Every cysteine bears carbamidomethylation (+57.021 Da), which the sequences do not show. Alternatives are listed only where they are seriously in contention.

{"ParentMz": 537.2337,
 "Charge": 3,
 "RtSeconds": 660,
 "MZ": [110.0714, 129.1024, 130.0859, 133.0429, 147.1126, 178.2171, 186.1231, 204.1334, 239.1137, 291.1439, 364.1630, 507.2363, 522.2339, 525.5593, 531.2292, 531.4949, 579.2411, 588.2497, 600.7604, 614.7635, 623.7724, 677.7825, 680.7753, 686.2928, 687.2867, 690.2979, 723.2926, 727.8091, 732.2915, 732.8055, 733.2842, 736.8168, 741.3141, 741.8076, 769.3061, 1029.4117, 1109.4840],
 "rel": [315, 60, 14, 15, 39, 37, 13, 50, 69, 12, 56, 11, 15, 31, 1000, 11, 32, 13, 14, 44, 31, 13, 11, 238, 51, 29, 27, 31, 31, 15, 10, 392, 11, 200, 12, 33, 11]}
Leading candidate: HTGERPYSCSACGK (0.99)
Mods: only the fixed ones
Chemical formula: C64H100N22O23S2
Calculated monoisotopic mass: 1608.6773 Da
Matched intensity: 86%
Backbone bonds with an ion: 9 of 13
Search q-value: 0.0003
Observed mass: 1608.679 Da
Order not shown by the fragments: G3-R5, P6-Y7, S8-C9
Interpreted peaks: 110.0714 [immonium H], 129.1024 [y1-H2O], 130.0859 [y1-NH3], 133.0429 [immonium C(cam)], 147.1126 [y1], 186.1231 [y2-H2O], 204.1334 [y2], 239.1137 [b2], 291.1439 [b5^2+], 364.1630 [y3], 522.2339 [y5], 531.2292 [prec-H2O^3+], 579.2411 [b10-H2O^2+], 588.2497 [b10^2+], 614.7635 [b11-H2O^2+], 623.7724 [b11^2+], 677.7825 [y12-NH3^2+], 686.2928 [y12^2+], 723.2926 [b13-H2O^2+], 727.8091 [y13-H2O^2+], 732.2915 [b13^2+], 732.8055 [b13^2+ isotope], 736.8168 [y13^2+], 769.3061 [y7], 1029.4117 [y9]

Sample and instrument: Recorded for this sample: run type: standard; material: synthetic tryptic peptide pool. These are HCD spectra acquired on Orbitrap Fusion ETD. Origin: chemical peptide synthesis.